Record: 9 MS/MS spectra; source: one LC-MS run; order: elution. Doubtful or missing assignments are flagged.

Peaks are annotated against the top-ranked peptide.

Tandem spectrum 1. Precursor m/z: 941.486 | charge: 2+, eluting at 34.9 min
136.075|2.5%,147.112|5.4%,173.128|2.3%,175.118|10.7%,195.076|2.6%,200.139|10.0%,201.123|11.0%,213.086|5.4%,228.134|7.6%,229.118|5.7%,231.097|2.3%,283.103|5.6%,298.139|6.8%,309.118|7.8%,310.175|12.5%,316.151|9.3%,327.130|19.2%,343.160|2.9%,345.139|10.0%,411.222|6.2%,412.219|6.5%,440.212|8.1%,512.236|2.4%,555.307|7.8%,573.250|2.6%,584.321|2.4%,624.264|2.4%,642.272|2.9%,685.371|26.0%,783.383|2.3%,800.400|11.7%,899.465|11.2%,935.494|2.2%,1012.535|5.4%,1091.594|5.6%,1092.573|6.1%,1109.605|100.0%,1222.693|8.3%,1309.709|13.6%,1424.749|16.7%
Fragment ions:
m/z 173.13: internal-SL-CO
m/z 175.12: y(1)
m/z 200.14: internal-NL-CO
m/z 201.12: internal-SL
m/z 213.09: b(2)-H2O
m/z 228.13: internal-NL
m/z 229.12: internal-LD
m/z 231.10: b(2)
m/z 298.14: internal-LDS-H2O
m/z 316.15: internal-LDS
m/z 327.13: b(3)-H2O
m/z 343.16: internal-NLD
m/z 345.14: b(3)
m/z 440.21: b(4)-H2O
m/z 555.31: y(9)++
m/z 573.25: b(5)
m/z 584.32: y(4)
m/z 642.27: b(6)-H2O
m/z 685.37: y(5)
m/z 783.38: y(6)-NH3
m/z 800.40: y(6)
m/z 899.47: y(7)
m/z 1012.54: y(8)
m/z 1091.59: y(9)-H2O
m/z 1092.57: y(9)-NH3
m/z 1109.61: y(9)
m/z 1222.69: y(10)
m/z 1309.71: y(11)
m/z 1424.75: y(12)
Top hit: ETNLDSLPLVDTH(+57.02)SKR
P(correct): 50%
Could also be: ETNLDSLPLVDTHSK(+57.02)R (confidence 25%)
The fragments leave the site open.

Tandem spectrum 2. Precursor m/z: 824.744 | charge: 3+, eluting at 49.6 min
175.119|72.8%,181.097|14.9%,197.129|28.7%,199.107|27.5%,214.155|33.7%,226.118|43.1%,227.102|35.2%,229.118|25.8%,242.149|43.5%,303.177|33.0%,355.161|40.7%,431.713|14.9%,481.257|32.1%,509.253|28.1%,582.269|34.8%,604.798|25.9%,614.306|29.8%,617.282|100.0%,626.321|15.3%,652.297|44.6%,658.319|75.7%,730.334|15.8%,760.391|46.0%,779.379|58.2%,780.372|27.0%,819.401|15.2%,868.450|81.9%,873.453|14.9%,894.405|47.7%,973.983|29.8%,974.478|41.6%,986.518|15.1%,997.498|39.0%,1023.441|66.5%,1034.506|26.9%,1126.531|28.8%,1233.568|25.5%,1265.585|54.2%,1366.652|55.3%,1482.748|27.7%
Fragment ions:
m/z 175.12: y(1)
m/z 214.16: a(2)
m/z 242.15: b(2)
m/z 355.16: internal-PEQ
m/z 431.71: b(7)-H2O++
m/z 509.25: b(4)-NH3
m/z 779.38: y(7)
m/z 894.41: y(8)
m/z 973.98: y(17)++
m/z 974.48: y(17)++ isotope
m/z 1023.44: y(9)
m/z 1265.59: y(11)
Top hit: QLFHPEQLITGK(+57.02)EDAANNYAR
P(correct): 40%
Could also be: none

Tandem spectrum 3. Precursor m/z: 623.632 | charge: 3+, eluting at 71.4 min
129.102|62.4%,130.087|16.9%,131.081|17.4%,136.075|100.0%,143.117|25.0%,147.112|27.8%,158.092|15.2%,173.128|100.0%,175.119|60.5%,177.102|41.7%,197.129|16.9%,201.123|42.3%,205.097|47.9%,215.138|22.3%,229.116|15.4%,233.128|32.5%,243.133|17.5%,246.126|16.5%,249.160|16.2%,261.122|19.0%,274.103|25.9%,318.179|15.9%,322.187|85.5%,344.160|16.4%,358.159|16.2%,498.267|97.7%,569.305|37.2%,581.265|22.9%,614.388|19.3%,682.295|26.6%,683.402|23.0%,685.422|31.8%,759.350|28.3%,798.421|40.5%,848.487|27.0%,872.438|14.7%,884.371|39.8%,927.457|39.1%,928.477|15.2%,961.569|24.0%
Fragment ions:
m/z 131.08: a(1)
m/z 158.09: y(1)-NH3
m/z 175.12: y(1)
m/z 274.10: b(2)
m/z 322.19: y(2)
m/z 358.16: internal-DLE
m/z 581.27: y(5)
m/z 759.35: b(6)
m/z 872.44: b(7)
m/z 884.37: y(8)
Top hit: (+57.02)-TDLEKDIISDTSGDFR
P(correct): 35%
Could also be: none

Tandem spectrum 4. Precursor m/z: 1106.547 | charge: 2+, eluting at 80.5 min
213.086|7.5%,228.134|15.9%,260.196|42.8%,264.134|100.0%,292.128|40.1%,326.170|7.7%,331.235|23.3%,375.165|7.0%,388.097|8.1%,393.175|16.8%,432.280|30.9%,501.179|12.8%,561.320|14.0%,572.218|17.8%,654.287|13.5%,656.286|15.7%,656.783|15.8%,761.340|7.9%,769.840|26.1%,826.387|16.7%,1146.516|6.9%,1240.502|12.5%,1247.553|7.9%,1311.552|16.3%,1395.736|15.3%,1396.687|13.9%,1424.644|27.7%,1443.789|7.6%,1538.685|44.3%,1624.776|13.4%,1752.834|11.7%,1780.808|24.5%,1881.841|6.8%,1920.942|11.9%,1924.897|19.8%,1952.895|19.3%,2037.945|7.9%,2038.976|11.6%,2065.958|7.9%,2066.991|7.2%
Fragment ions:
m/z 228.13: internal-LN
m/z 260.20: y(2)
m/z 264.13: a(2)
m/z 292.13: b(2)
m/z 331.24: y(3)
m/z 375.17: b(3)-H2O
m/z 393.18: b(3)
m/z 432.28: y(4)
m/z 561.32: y(5)
m/z 654.29: b(5)
m/z 656.29: b(11)++
m/z 656.78: b(11)++ isotope
m/z 761.34: b(13)-NH3++
m/z 769.84: b(13)++
m/z 826.39: b(14)++
m/z 1240.50: b(10)
m/z 1311.55: b(11)
m/z 1424.64: b(12)
m/z 1443.79: y(13)
m/z 1538.69: b(13)
m/z 1780.81: b(15)
m/z 1881.84: b(16)
m/z 1920.94: y(17)
m/z 1924.90: a(17)
m/z 1952.90: b(17)
m/z 2065.96: b(18)
m/z 2066.99: y(18)-NH3
Top hit: (+57.02)-AYTNFDAERDALNIETAIK
P(correct): 60%
Could also be: none

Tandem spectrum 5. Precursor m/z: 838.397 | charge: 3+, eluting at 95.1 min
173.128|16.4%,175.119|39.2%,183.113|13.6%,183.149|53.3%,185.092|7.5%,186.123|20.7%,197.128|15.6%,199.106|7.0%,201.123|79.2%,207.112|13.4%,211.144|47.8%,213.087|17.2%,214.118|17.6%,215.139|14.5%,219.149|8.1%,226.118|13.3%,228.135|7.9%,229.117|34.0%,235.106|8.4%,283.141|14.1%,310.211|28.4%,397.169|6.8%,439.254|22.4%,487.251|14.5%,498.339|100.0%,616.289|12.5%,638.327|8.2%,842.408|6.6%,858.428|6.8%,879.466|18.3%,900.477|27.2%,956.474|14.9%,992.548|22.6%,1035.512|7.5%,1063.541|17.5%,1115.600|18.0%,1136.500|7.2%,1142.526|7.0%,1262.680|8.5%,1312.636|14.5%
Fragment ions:
m/z 175.12: y(1)
m/z 201.12: a(2)
m/z 229.12: b(2)
m/z 439.25: internal-DPLI
m/z 498.34: y(4)
m/z 900.48: y(8)
m/z 1063.54: y(9)
Top hit: DLDTGEEVTRDFAYGETDPLIR selected as M+1
P(correct): 60%
Could also be: none

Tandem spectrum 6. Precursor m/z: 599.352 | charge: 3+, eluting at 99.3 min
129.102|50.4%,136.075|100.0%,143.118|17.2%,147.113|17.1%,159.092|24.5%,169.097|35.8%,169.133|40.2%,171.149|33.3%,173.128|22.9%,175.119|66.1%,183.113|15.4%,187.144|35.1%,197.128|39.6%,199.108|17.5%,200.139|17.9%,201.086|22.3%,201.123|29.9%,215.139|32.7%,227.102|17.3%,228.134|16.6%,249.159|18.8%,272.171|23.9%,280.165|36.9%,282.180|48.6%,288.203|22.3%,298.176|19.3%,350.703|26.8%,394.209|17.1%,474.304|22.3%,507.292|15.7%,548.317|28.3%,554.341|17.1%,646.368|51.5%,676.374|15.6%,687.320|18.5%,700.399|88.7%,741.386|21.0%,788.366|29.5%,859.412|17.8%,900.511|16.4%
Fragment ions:
m/z 175.12: y(1)
m/z 288.20: y(2)
m/z 554.34: b(4)
m/z 900.51: y(8)
Top hit: (+57.02)-RQVLLSAAEAAEVILR
P(correct): 30%
Could also be: none

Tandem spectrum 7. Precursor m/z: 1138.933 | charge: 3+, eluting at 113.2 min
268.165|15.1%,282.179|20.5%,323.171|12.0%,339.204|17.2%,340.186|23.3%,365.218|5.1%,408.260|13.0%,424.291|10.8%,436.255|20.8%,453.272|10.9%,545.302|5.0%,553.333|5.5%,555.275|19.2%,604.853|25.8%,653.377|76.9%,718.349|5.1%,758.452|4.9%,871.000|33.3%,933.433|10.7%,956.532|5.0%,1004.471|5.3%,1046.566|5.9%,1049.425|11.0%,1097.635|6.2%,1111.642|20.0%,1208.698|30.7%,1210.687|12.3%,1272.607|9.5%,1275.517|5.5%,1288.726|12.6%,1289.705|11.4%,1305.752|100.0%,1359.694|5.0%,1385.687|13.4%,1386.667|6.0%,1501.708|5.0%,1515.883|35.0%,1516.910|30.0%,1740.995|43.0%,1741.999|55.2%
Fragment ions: no assignments
Top hit: no reliable match

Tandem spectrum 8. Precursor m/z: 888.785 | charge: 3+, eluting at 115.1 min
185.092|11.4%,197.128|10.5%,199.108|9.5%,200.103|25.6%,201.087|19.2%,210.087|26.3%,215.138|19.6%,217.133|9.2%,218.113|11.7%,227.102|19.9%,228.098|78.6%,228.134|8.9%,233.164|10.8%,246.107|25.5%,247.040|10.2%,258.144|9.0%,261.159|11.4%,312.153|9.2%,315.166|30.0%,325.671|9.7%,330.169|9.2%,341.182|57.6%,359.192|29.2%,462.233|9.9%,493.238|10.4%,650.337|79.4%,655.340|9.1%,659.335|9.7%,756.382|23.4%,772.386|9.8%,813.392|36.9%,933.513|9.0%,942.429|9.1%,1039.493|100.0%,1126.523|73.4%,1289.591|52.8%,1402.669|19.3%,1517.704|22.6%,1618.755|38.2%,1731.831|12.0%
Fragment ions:
m/z 185.09: internal-SP
m/z 197.13: internal-TL-H2O
m/z 199.11: internal-PE-CO
m/z 215.14: internal-TL
m/z 218.11: a(2)
m/z 227.10: internal-PE
m/z 228.10: b(2)-H2O
m/z 228.13: internal-IN
m/z 233.16: internal-LF-CO
m/z 246.11: b(2)
m/z 261.16: internal-LF
m/z 315.17: internal-INS
m/z 325.67: y(6)++
m/z 341.18: b(3)-H2O
m/z 359.19: b(3)
m/z 462.23: internal-NSLF
m/z 650.34: y(6)
m/z 655.34: b(6)-H2O
m/z 813.39: y(7)
m/z 933.51: b(8)
m/z 942.43: y(8)
m/z 1039.49: y(9)
m/z 1126.52: y(10)
m/z 1289.59: y(11)
m/z 1402.67: y(12)
m/z 1517.70: y(13)
m/z 1618.76: y(14)
m/z 1731.83: y(15)
Top hit: (+57.02)-STLINSLFLTDLYSPEYPGPSHR
P(correct): 70%
Could also be: none

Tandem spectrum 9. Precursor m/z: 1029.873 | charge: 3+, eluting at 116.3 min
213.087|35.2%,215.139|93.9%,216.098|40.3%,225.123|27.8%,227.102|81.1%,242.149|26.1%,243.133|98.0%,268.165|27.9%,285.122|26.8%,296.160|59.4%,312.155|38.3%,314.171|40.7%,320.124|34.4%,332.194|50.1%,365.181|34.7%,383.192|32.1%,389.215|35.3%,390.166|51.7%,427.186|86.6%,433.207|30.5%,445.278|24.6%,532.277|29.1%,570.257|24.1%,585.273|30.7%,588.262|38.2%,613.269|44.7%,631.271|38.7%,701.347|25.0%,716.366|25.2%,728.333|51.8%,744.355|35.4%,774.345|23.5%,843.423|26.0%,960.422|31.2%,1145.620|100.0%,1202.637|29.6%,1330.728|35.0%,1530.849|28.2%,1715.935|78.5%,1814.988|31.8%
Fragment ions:
m/z 215.14: a(2)
m/z 216.10: internal-GAS
m/z 225.12: b(2)-H2O
m/z 243.13: b(2)
m/z 296.16: b(3)-H2O
m/z 312.16: internal-PDV
m/z 314.17: b(3)
m/z 320.12: internal-DGF
m/z 332.19: y(3)
m/z 383.19: b(4)-H2O
m/z 433.21: internal-DGFL
m/z 445.28: y(4)
m/z 588.26: internal-PEFVD
m/z 631.27: internal-PDVDGF
m/z 701.35: internal-PEFVDI
m/z 1145.62: y(10)
Top hit: ELASQPDVDGFLVGGASLK(+58.01)PEFVDIINAK
P(correct): 25%
Could also be: none

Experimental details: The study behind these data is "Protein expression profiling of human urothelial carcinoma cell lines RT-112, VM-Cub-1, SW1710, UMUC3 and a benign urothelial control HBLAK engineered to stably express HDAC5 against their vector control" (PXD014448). Sample origin: Homo sapiens. Sample conditions: strain: SW1710; material: cultured cells; genotype: HDAC5 overexpression (lentiviral); health: urothelial carcinoma; medium: DMEM GlutaMAX with 10% fetal calf serum. The peptides come from proteins digested with trypsin. MS/MS on Q Exactive, fragmentation by HCD.